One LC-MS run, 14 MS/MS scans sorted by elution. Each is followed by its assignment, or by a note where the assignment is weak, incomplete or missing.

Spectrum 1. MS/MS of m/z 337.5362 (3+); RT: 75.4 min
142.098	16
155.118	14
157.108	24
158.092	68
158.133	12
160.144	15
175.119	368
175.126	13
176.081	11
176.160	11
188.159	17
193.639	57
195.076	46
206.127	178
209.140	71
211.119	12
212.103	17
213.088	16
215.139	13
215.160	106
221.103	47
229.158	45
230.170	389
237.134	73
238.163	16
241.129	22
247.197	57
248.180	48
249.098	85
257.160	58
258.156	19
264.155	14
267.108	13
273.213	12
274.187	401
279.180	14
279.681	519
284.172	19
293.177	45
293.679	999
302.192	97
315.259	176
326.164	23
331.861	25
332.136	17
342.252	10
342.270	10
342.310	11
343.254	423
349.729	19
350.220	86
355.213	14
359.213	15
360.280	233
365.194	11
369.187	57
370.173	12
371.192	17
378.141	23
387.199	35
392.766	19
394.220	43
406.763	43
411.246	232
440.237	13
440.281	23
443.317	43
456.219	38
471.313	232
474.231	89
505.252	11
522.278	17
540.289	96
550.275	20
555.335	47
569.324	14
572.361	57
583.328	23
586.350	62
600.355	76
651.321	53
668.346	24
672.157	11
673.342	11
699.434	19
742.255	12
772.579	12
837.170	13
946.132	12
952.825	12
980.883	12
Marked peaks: {"y1-H2O": 157.108, "y1-NH3": 158.092, "y1": 175.119, "intact tag": 230.170, "a1": 315.259, "y6-NH3^2": 326.164, "prec-NH3^3": 331.861, "b1": 343.254, "y6-NH3": 651.321, "y6": 668.346}
Match: [+229.1629]-IDGALHR [0.65]

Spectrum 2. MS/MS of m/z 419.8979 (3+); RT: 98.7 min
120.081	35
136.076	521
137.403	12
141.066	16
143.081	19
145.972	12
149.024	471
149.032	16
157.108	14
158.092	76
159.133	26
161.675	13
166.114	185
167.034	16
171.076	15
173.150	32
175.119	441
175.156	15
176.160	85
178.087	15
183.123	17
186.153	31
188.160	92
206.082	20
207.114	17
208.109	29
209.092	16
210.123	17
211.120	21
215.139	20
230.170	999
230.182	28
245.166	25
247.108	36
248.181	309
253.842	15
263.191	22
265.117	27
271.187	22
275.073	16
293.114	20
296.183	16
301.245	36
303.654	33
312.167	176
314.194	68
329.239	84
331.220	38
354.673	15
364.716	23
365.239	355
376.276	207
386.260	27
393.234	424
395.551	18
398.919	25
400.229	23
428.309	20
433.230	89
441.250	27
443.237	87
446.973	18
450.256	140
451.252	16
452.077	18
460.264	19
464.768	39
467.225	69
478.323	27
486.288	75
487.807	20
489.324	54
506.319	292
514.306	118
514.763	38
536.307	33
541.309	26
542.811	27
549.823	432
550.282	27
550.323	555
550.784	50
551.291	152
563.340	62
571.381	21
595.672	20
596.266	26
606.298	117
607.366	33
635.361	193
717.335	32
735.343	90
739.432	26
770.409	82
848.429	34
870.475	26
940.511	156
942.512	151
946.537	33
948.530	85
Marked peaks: {"Y immonium": 136.076, "y1-H2O": 157.108, "y1-NH3": 158.092, "y2^2": 166.114, "y1": 175.119, "intact tag": 230.170, "y4-NH3^2": 303.654, "y4^2": 312.167, "y2-NH3": 314.194, "y2": 331.220, "a1": 365.239, "b1": 393.234, "y6^2": 433.230, "y3-NH3": 443.237, "y3": 460.264, "a2": 478.323, "b2": 506.319, "y4-NH3": 606.298, "a3": 607.366, "b3": 635.361, "y5-NH3": 735.343, "y6-NH3": 848.429}
Match: [+229.1629]-YLEYERR [0.99]

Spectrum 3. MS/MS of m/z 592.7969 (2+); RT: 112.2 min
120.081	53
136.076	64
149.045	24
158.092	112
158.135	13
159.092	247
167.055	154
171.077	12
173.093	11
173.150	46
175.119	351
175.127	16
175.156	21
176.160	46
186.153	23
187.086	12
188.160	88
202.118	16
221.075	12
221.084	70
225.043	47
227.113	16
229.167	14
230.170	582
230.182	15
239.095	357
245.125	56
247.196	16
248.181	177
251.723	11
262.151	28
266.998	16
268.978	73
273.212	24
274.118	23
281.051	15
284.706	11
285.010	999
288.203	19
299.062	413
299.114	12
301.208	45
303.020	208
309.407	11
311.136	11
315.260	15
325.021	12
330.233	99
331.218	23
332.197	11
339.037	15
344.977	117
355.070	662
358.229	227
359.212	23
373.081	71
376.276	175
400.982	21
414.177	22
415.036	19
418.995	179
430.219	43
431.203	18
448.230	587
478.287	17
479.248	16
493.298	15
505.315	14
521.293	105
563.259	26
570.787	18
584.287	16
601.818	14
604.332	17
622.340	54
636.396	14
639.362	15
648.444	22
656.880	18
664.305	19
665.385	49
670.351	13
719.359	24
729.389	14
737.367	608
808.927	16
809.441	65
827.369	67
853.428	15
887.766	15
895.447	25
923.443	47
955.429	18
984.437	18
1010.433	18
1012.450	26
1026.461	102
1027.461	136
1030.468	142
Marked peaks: {"Y immonium": 136.076, "y1-NH3": 158.092, "W immonium": 159.092, "y1": 175.119, "intact tag": 230.170, "y2-NH3": 245.125, "y2": 262.151, "a1": 330.233, "b1": 358.229, "y3-H2O": 430.219, "y3-NH3": 431.203, "y3": 448.230, "a2": 493.298, "b2": 521.293, "y4": 563.259, "prec-NH3^2": 584.287, "b3-H2O": 604.332, "b3": 622.340, "y5": 664.305, "b4-H2O": 719.359, "b4": 737.367, "y6": 827.369, "a5": 895.447, "b5": 923.443}
Match: [+229.1629]-QYTDWSR [0.99]

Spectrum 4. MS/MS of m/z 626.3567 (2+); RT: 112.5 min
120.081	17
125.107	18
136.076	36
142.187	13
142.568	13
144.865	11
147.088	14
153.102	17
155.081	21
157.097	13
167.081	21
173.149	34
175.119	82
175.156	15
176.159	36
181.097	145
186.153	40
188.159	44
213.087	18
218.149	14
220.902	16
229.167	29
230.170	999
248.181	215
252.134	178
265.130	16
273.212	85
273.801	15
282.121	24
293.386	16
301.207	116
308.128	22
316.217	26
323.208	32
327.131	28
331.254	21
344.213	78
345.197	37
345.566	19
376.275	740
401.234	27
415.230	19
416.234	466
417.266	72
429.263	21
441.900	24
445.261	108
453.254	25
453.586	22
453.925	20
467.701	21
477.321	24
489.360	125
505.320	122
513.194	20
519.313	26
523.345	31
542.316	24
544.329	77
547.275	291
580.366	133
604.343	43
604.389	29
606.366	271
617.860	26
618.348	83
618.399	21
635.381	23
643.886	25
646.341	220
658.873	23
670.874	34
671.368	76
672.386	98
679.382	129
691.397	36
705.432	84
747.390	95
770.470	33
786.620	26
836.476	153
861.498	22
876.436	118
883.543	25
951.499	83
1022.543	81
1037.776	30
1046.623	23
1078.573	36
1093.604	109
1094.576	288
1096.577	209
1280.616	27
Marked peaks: {"intact tag": 230.170, "a1": 273.212, "b1": 301.207, "y4-H2O^2": 344.213, "y1": 376.275, "b2": 416.234, "y2": 505.320, "b3": 547.275, "y3": 606.366, "a4": 618.348, "b4": 646.341, "y4": 705.432, "b5": 747.390, "y5": 836.476, "b6": 876.436, "y6": 951.499}
Match: [+229.1629]-ADMVTEK[+229.1629] [0.99]

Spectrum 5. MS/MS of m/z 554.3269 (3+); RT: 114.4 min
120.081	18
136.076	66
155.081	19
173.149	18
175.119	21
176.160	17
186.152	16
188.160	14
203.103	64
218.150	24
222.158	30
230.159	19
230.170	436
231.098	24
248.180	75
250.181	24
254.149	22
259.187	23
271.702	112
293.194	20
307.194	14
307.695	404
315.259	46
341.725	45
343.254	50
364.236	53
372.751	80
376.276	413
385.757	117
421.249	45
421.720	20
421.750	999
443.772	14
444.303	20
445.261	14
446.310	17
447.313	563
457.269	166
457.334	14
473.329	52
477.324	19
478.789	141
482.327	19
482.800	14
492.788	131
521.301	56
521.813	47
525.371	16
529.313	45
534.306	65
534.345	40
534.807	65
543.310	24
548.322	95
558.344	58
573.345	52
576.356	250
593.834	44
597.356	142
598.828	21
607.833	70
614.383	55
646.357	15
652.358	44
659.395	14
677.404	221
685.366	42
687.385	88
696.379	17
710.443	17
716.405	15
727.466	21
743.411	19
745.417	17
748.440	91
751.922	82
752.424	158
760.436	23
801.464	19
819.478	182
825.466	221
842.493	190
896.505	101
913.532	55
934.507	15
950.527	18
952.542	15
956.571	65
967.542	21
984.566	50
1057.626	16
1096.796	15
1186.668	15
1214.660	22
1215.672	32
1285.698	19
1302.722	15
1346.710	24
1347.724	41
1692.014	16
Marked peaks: {"internal-TE-CO": 203.103, "intact tag": 230.170, "internal-TE": 231.098, "b2^2": 250.181, "b3^2": 307.695, "a1": 315.259, "b1": 343.254, "b4^2": 364.236, "y1": 376.276, "b5^2": 421.750, "y2": 447.313, "b6^2": 457.269, "b2-NH3": 482.327, "b7^2": 492.788, "b8-H2O^2": 534.306, "b8-H2O^2 iso1": 534.807, "b8^2": 543.310, "prec-H2O^3": 548.322, "y3-H2O": 558.344, "y3": 576.356, "b3-NH3": 597.356, "b9-H2O^2": 598.828, "b9^2": 607.833, "b3": 614.383, "y4-H2O": 659.395, "y4": 677.404, "b4-NH3": 710.443, "b4": 727.466, "y5": 748.440, "y6-H2O": 801.464, "y6": 819.478, "b5-NH3": 825.466, "b5": 842.493, "b6-NH3": 896.505, "b6": 913.532, "y7": 934.507, "a7": 956.571, "b7-NH3": 967.542, "b7": 984.566, "a9": 1186.668, "b9": 1214.660, "b9 iso1": 1215.672, "b10": 1285.698}
Match: [+229.1629]-IRDIDAATEAK[+229.1629] [0.99]

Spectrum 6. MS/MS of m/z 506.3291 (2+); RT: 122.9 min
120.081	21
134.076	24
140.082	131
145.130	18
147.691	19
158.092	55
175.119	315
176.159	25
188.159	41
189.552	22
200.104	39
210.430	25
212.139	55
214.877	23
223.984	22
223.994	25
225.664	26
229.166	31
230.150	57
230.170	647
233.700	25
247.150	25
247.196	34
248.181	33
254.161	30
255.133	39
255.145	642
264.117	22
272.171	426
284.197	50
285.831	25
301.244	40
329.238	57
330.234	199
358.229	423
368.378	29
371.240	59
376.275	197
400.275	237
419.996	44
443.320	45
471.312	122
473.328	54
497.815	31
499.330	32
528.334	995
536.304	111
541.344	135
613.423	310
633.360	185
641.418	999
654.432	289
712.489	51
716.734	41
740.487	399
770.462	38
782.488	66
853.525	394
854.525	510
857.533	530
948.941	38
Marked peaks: {"y1-NH3": 158.092, "y1": 175.119, "intact tag": 230.170, "y2-H2O": 254.161, "y2-NH3": 255.145, "y2": 272.171, "internal-LGL": 284.197, "a1": 330.234, "b1": 358.229, "y3": 371.240, "a2": 443.320, "b2": 471.312, "prec-NH3^2": 497.815, "b3": 528.334, "y5": 541.344, "a4": 613.423, "b4": 641.418, "y6": 654.432, "a5": 712.489, "b5": 740.487}
Match: [+229.1629]-QLGLVPR [0.99]

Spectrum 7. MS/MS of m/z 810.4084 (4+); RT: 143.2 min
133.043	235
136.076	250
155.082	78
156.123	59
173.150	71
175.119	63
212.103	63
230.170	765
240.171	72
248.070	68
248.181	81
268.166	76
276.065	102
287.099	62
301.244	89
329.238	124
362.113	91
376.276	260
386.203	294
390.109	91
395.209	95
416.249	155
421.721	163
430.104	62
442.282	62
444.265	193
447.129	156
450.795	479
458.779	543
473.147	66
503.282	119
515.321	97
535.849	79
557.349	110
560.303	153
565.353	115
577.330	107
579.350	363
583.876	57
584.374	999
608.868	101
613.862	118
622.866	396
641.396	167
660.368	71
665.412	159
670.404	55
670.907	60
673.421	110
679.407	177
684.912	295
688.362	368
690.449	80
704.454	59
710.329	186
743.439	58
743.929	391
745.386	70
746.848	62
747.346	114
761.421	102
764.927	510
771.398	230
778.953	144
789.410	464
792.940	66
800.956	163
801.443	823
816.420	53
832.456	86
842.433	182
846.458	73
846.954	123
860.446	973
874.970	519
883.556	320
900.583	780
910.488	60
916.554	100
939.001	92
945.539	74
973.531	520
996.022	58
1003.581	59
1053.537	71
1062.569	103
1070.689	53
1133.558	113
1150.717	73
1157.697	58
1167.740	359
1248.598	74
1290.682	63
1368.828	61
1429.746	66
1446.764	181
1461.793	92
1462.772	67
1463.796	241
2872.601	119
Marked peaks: {"C(cam) immonium": 133.043, "Y immonium": 136.076, "internal-PG": 155.082, "internal-NP": 212.103, "intact tag": 230.170, "internal-C[+57.0215]S": 248.070, "internal-PGI": 268.166, "internal-C[+57.0215]D": 276.065, "internal-DNG": 287.099, "internal-C[+57.0215]SN": 362.113, "y1": 376.276, "internal-C[+57.0215]DN": 390.109, "b1": 416.249, "y6-NH3^2": 442.282, "internal-C[+57.0215]DNG": 447.129, "y6^2": 450.795, "b2": 503.282, "y8^2": 535.849, "b3": 560.303, "y9^2": 584.374, "y10^2": 641.396, "a4": 660.368, "y4-NH3": 673.421, "y11^2": 684.912, "b4": 688.362, "y4": 690.449, "y12^2": 764.927, "b5-H2O": 771.398, "b5": 789.410, "a6": 832.456, "b6-H2O": 842.433, "y13^2": 846.458, "y13^2 iso1": 846.954, "b6": 860.446, "y14^2": 874.970, "y6-NH3": 883.556, "y6": 900.583, "y15^2": 910.488, "y16^2": 939.001, "a7": 945.539, "b7": 973.531, "y17^2": 996.022, "y18^2": 1053.537, "y8": 1070.689, "b8": 1133.558, "y9-NH3": 1150.717, "y9": 1167.740, "b9": 1248.598, "y11": 1368.828}
Match: [+229.1629]-WSGQTAIC[+57.0215]DNGAGYC[+57.0215]SNPGIPIGTRK[+229.1629] [0.99]

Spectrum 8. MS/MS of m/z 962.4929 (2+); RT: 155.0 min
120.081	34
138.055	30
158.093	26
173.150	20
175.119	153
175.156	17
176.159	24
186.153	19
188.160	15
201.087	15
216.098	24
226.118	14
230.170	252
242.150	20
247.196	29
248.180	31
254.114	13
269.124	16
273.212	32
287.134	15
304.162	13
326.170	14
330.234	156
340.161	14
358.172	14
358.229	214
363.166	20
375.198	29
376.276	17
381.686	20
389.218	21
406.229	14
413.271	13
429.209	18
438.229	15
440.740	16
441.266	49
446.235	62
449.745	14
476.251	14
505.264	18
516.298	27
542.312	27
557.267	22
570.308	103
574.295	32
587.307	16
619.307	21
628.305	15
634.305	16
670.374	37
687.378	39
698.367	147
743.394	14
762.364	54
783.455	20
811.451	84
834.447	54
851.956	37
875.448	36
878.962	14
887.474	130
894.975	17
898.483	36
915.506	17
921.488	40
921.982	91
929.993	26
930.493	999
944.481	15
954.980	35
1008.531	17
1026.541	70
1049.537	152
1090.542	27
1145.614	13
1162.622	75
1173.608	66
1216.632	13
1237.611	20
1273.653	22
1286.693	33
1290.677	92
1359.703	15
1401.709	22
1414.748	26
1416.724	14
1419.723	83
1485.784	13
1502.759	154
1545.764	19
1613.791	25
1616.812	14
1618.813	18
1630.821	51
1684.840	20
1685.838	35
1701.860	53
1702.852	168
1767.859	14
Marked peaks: {"F immonium": 120.081, "y1-NH3": 158.093, "y1": 175.119, "intact tag": 230.170, "y2-NH3": 287.134, "y2": 304.162, "a1": 330.234, "y3-NH3": 358.172, "b1": 358.229, "internal-SQF": 363.166, "y3": 375.198, "internal-QFL": 389.218, "y4-NH3": 429.209, "b2-CH4SO": 441.266, "y4": 446.235, "internal-ISQF": 476.251, "b2": 505.264, "y5-NH3": 557.267, "b3-CH4SO": 570.308, "y5": 574.295, "b3": 634.305, "y6": 687.378, "b4-CH4SO": 698.367, "b4": 762.364, "b5-CH4SO": 811.451, "y7": 834.447, "b5": 875.448, "b6-CH4SO": 898.483, "prec-CH4SO^2": 930.493, "b7-CH4SO": 1026.541, "y9": 1049.537, "b7": 1090.542, "y10": 1162.622, "b8-CH4SO": 1173.608, "b8": 1237.611, "y11-NH3": 1273.653, "b9-CH4SO": 1286.693, "y11": 1290.677, "y12-H2O": 1401.709, "b10-CH4SO": 1414.748, "y12": 1419.723, "b11-CH4SO": 1485.784, "y13-CH4SO": 1502.759}
Match: [+229.1629]-QM[+15.9949]EQISQFLQAAER [0.99]

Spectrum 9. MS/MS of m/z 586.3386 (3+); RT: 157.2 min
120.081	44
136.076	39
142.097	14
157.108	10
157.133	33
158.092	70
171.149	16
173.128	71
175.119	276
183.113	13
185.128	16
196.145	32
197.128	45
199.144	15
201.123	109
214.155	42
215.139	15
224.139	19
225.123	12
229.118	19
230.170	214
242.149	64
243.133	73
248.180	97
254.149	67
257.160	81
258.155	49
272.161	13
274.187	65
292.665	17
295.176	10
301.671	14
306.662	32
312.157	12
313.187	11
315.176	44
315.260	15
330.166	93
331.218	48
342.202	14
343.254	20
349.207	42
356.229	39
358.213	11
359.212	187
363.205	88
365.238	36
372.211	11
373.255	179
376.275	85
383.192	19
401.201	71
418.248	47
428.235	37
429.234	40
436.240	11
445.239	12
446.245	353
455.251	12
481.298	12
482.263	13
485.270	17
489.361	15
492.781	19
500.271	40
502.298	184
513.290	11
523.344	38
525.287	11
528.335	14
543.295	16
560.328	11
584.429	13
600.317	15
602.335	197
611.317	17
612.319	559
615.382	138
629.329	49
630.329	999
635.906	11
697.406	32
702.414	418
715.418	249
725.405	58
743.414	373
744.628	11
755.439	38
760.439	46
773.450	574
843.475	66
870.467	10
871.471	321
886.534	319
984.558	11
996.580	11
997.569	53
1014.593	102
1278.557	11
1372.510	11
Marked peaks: {"y1-H2O": 157.108, "internal-LA-CO": 157.133, "y1-NH3": 158.092, "internal-VV-CO": 171.149, "internal-SI-CO": 173.128, "y1": 175.119, "internal-SI-H2O": 183.113, "internal-LA": 185.128, "internal-VV": 199.144, "internal-SI": 201.123, "internal-IQ-CO": 214.155, "internal-LE-CO": 215.139, "internal-LE-H2O": 225.123, "internal-EV": 229.118, "intact tag": 230.170, "internal-IQ": 242.149, "internal-LE": 243.133, "internal-LAS-H2O": 254.149, "y2-NH3": 257.160, "internal-LAS": 272.161, "y2": 274.187, "internal-SLE-H2O": 312.157, "internal-QLA": 313.187, "internal-SLE": 330.166, "a1": 331.218, "internal-LEV": 342.202, "y3-NH3": 356.229, "b1": 359.212, "y3": 373.255, "internal-ASLE": 401.201, "a2": 418.248, "b2-H2O": 428.235, "internal-SLEV": 429.234, "b2": 446.245, "y4-NH3": 485.270, "y4": 502.298, "b3-H2O": 525.287, "b3": 543.295, "a4": 602.335, "b4-H2O": 612.319, "y5": 615.382, "b4": 630.329, "y6": 702.414, "a5": 715.418, "b5-H2O": 725.405, "b5": 743.414, "y7-H2O": 755.439, "y7": 773.450, "a6": 843.475, "b6": 871.471, "y8": 886.534, "b7": 984.558, "y9-H2O": 996.580, "y9-NH3": 997.569, "y9": 1014.593}
Match: [+229.1629]-ESPSIQLASLEVVR [0.99]

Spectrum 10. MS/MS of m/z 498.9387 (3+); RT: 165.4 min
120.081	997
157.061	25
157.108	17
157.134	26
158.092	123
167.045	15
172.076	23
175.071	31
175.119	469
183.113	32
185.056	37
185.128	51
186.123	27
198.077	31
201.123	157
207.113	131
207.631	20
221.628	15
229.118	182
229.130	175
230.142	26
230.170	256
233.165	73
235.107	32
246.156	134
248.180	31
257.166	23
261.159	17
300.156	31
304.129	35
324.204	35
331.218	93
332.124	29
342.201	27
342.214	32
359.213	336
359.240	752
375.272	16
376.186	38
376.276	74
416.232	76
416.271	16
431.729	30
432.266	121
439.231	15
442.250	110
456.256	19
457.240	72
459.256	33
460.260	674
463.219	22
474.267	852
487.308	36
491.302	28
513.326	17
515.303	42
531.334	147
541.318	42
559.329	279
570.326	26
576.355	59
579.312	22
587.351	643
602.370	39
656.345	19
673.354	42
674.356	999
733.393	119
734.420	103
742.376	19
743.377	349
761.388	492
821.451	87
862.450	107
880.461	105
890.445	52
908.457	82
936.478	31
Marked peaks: {"F immonium": 120.081, "y1-H2O": 157.108, "internal-LA-CO": 157.134, "y1-NH3": 158.092, "y1": 175.119, "internal-TV-H2O": 183.113, "internal-LA": 185.128, "internal-TV": 201.123, "internal-SF-CO": 207.113, "internal-LD": 229.118, "y2-NH3": 229.130, "intact tag": 230.170, "internal-FL-CO": 233.165, "internal-SF": 235.107, "y2": 246.156, "internal-FL": 261.159, "internal-DLA": 300.156, "a1": 331.218, "internal-LDL": 342.201, "y3-NH3": 342.214, "b1": 359.213, "y3": 359.240, "internal-FLD": 376.186, "a2": 432.266, "b2-H2O": 442.250, "y4-H2O": 456.256, "y4-NH3": 457.240, "b2": 460.260, "internal-DSFL": 463.219, "y4": 474.267, "a3": 531.334, "b3-H2O": 541.318, "b3": 559.329, "y5-NH3": 570.326, "y5": 587.351, "b4-H2O": 656.345, "b4": 674.356, "a5": 733.393, "y6": 734.420, "b5-H2O": 743.377, "b5": 761.388, "y7": 821.451, "a6": 880.461, "b6-H2O": 890.445, "b6": 908.457, "y8": 936.478}
Match: [+229.1629]-ETVDSFLDLAR [0.99]

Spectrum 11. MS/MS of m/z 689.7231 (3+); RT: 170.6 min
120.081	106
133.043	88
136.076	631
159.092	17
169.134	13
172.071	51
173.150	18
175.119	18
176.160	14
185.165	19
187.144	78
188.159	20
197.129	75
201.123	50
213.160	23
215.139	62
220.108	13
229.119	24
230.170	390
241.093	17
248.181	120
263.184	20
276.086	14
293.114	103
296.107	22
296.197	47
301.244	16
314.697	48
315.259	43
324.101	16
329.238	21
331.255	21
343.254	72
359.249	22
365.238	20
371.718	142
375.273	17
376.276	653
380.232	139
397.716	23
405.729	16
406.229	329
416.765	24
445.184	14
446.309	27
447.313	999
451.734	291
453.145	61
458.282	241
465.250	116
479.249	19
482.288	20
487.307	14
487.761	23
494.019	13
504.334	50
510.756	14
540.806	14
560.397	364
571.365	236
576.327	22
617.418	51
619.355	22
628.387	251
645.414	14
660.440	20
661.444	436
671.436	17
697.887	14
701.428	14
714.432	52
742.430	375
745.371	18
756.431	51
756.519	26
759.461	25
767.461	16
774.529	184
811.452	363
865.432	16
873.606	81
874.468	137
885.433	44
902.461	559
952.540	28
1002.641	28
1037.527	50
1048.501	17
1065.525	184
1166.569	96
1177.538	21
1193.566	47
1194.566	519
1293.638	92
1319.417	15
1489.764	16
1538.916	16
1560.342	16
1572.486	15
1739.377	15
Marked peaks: {"C(cam) immonium": 133.043, "Y immonium": 136.076, "internal-GN": 172.071, "internal-VL-CO": 185.165, "internal-LT-CO": 187.144, "internal-LT-H2O": 197.129, "internal-DL-CO": 201.123, "internal-VL": 213.160, "internal-LT": 215.139, "internal-DL": 229.119, "intact tag": 230.170, "internal-YE": 293.114, "internal-C[+57.0215]Y-CO": 296.107, "a1": 315.259, "internal-C[+57.0215]Y": 324.101, "b1": 343.254, "y1-NH3": 359.249, "y1": 376.276, "internal-LGNC[+57.0215]": 445.184, "y2": 447.313, "internal-C[+57.0215]YE": 453.145, "b2": 458.282, "y3": 560.397, "b3": 571.365, "b4": 628.387, "y4": 661.444, "a5": 714.432, "b5": 742.430, "y5-H2O": 756.519, "y5": 774.529, "y6": 873.606, "a6": 874.468, "b6-NH3": 885.433, "b6": 902.461, "y7": 1002.641, "a7": 1037.527, "b7-NH3": 1048.501, "b7": 1065.525, "a8": 1166.569, "b8-NH3": 1177.538, "b8": 1194.566, "b9": 1293.638, "b11-H2O": 1489.764}
Match: [+229.1629]-LDLGNC[+57.0215]YEVLTLAK[+229.1629] [0.99]

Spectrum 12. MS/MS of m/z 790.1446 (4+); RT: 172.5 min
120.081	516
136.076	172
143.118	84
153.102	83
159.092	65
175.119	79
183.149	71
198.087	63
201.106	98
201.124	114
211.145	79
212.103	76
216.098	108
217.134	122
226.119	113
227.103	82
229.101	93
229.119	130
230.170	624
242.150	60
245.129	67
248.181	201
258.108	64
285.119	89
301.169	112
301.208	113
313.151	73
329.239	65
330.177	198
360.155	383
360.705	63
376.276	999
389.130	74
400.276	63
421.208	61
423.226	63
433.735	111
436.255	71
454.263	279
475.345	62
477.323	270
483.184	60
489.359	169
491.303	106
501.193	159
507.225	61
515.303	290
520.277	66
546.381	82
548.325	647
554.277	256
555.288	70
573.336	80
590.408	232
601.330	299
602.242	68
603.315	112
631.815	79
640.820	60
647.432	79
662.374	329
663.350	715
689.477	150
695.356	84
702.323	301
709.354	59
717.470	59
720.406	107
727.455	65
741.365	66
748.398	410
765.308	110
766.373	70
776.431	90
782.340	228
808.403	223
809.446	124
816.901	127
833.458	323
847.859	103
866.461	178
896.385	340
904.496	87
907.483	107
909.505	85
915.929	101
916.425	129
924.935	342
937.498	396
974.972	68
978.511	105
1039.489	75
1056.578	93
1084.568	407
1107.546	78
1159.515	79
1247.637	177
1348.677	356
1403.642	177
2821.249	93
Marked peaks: {"F immonium": 120.081, "Y immonium": 136.076, "intact tag": 230.170, "internal-LAG": 242.150, "b1": 301.208, "y1": 376.276, "b2": 400.276, "y2": 491.303, "b3": 515.303, "y3": 548.325, "b4": 662.374, "y4": 663.350, "y5": 776.431, "b5": 809.446, "y6": 833.458, "b6": 866.461, "y7": 904.496, "a7": 909.505, "b7": 937.498, "a8": 1056.578, "b8": 1084.568, "b9": 1247.637}
Match: [+229.1629]-AVDFFGAFYM[+15.9949]SNTTDVELAGLDGDK[+229.1629] [0.99]

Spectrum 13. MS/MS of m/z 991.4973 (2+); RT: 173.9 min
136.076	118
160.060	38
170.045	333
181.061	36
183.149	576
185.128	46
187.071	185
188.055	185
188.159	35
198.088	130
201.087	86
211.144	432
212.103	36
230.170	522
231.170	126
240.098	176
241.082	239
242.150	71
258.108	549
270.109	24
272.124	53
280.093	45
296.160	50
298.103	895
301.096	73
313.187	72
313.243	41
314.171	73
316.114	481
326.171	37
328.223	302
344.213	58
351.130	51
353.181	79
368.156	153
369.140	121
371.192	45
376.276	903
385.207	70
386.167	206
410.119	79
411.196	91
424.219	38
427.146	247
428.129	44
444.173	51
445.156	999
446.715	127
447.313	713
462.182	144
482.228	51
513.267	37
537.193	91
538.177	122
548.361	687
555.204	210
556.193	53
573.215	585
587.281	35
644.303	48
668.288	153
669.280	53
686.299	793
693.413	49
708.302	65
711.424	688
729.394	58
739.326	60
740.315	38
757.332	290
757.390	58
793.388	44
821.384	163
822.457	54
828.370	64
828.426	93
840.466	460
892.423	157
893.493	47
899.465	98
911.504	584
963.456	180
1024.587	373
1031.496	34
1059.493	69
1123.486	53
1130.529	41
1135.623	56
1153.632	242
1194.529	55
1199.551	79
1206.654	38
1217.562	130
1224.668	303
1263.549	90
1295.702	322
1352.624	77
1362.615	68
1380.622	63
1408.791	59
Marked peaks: {"Y immonium": 136.076, "intact tag": 230.170, "y2": 231.170, "y3": 328.223, "b1": 344.213, "b3-CH4SO": 587.281, "b4-CH4SO": 644.303, "b4": 708.302, "b5-CH4SO": 757.390, "a5": 793.388, "b5": 821.384, "b6-CH4SO": 828.426, "b6": 892.423, "b7-CH4SO": 899.465, "b7": 963.456, "b8-CH4SO": 1059.493, "b8": 1123.486, "b9-CH4SO": 1130.529, "b9": 1194.529, "b10-CH4SO": 1217.562, "b10-H2O": 1263.549, "b11-CH4SO": 1380.622}
Match: [+229.1629]-NM[+15.9949]C[+57.0215]GLAAC[+57.0215]ASYPIPLV [0.90]

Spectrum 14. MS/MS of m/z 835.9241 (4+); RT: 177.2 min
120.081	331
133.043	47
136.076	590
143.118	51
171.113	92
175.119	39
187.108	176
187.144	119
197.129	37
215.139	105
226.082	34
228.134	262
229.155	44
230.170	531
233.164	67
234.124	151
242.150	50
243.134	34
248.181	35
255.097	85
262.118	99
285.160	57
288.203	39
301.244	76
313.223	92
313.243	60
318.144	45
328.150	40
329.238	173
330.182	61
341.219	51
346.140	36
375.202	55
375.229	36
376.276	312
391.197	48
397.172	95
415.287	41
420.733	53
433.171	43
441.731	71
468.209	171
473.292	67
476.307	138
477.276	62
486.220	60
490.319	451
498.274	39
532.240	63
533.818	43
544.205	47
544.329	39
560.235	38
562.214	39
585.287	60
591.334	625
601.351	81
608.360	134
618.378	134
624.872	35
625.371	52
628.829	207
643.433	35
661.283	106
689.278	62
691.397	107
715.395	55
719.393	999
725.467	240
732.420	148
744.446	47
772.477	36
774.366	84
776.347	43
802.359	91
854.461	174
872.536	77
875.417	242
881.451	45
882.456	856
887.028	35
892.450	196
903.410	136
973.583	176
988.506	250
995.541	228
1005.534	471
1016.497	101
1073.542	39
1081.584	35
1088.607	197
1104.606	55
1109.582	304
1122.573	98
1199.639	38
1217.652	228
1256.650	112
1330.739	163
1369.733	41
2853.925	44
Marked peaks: {"F immonium": 120.081, "C(cam) immonium": 133.043, "Y immonium": 136.076, "internal-IT-CO": 187.144, "internal-IT-H2O": 197.129, "internal-IT": 215.139, "internal-LN": 228.134, "intact tag": 230.170, "internal-NF-CO": 234.124, "internal-LE": 243.134, "internal-NF": 262.118, "a1": 301.244, "b1": 329.238, "internal-LNF": 375.202, "y1": 376.276, "internal-YLN": 391.197, "y2-NH3": 473.292, "b2": 476.307, "y2": 490.319, "b3": 591.334, "y3-NH3": 601.351, "y3": 618.378, "a4": 691.397, "y4-NH3": 715.395, "b4": 719.393, "y4": 732.420, "a5": 854.461, "y5-NH3": 875.417, "b5": 882.456, "y5": 892.450, "y6-NH3": 988.506, "b6": 995.541, "y6": 1005.534, "a7": 1081.584, "y7": 1104.606, "b7": 1109.582, "b8": 1256.650, "b9": 1369.733}
Match: [+229.1629]-VFDQYLNFITLEDDM[+15.9949]FVLC[+57.0215]NQNK[+229.1629] [0.99]

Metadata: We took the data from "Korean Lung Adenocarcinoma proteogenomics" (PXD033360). The sample was taken from Homo sapiens. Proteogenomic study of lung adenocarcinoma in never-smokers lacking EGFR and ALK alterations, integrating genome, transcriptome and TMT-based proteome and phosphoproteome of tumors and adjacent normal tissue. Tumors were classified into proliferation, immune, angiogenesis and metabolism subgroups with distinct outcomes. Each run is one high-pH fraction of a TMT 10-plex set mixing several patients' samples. Experimental condition: material: lung tissue; clinical group: never-smoker lung adenocarcinoma without EGFR or ALK alteration; extract: tryptic peptides, high-pH reversed-phase fraction, global proteome; fraction: 10. Peptides were produced with trypsin as the protease. Fragmentation: HCD; instrument: Q Exactive.